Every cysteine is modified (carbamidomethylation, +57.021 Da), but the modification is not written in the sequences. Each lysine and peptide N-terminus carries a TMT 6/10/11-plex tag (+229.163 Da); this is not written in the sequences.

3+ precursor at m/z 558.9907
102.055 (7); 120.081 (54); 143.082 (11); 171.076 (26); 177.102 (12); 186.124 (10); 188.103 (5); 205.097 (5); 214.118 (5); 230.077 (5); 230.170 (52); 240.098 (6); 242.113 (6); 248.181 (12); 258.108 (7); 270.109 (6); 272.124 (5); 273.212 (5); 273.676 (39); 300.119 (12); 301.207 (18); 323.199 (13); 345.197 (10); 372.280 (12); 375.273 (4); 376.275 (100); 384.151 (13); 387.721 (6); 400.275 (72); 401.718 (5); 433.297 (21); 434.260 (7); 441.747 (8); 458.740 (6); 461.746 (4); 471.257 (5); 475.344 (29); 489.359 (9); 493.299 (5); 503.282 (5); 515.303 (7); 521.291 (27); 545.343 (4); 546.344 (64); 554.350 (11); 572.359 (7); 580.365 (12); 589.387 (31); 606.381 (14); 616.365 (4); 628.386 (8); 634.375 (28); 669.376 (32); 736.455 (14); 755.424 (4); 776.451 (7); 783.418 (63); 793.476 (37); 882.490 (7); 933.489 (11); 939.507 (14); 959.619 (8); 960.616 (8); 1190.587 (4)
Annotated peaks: 376.28 (y1 +K), 475.34 (y2 +V), 589.39 (y3 +N), 736.46 (y4 +F), 793.48 (y5 +G), 301.21 (b1 +A), 400.28 (b2 +V), 554.35 (b4 +PG), 669.38 (b5 +D), 783.42 (b6 +N), 882.49 (b7 +V), 939.51 (b8 +G), 572.36 (y3-NH3), 776.45 (y5-NH3), 273.21 (a1), 372.28 (a2), 755.42 (a6), 177.10 (internal-GF-CO), 186.12 (internal-NV-CO), 205.10 (internal-GF), 214.12 (internal-NV), 230.08 (internal-DN), 270.11 (internal-PGD), 384.15 (internal-PGDN), 120.08 (imm F), 230.17 (tag ion)
Candidates:
#1 AVPGDNVGFNVK (prob. 0.99)
Formula: C70[13C]8H125N17[15N]2O21 | Theoretical neutral mass: 1673.9507 Da | Error: -0.2 ppm | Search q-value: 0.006 | Source protein: Elongation factor 1-alpha (A0A2D1N515) | Observed mass: 1673.950 Da | Peptide ends: one end was not made by the enzyme | Order taken from the database: P3-G4

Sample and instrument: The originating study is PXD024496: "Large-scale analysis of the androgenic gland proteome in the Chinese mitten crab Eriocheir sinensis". This sample is of Eriocheir sinensis origin. Sample details: material: androgenic gland. Proteolysis: trypsin. Tandem mass spectra were obtained on Q Exactive HF by means of HCD fragmentation.